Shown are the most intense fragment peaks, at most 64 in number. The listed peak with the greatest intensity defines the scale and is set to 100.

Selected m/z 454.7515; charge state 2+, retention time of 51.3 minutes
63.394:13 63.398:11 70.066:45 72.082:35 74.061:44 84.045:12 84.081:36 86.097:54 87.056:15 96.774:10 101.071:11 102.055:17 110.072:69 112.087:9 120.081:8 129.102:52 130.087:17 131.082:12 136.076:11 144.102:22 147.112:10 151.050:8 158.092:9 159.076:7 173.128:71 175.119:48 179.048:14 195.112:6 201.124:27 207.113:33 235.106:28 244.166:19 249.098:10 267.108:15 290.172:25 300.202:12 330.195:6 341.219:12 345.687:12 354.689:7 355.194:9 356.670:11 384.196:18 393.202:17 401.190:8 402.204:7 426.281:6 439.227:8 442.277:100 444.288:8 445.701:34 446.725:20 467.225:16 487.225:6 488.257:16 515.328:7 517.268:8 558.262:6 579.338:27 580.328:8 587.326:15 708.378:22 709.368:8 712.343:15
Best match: SLEHPAVR
Estimated probability: 0.98
Molecular formula: C39H65N13O12; Calculated mass: 907.4876 Da; Share of listed intensity explained: 50%; Backbone bonds with an ion: 4 of 7; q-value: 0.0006; Measured neutral mass: 907.488 Da; Peptide ends: one end was not made by the enzyme; Order taken from the database: S1-L2, P5-V7
Peak annotations: 70.066 -> imm. P | 72.082 -> imm. V | 84.045 -> imm. E-H2O | 86.097 -> imm. L/I | 102.055 -> imm. E | 110.072 -> imm. H | 112.087 -> imm. R-NH3 | 158.092 -> y1-NH3 | 173.128 -> a2 | 175.119 -> y1 | 201.124 -> b2 | 249.098 -> internal EH-H2O | 267.108 -> internal EH | 290.172 -> y5++ | 345.687 -> y6-H2O++ | 354.689 -> y6++ | 439.227 -> a4 | 442.277 -> y4 | 467.225 -> b4 | 579.338 -> y5 | 708.378 -> y6

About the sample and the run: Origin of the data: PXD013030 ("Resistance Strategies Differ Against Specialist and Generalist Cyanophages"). Conditions of this sample: organism: Synechococcus; treatment: cyanophage infection. Enzyme used for proteolysis: trypsin. Peptides were fragmented with HCD and the spectra were recorded on Q Exactive.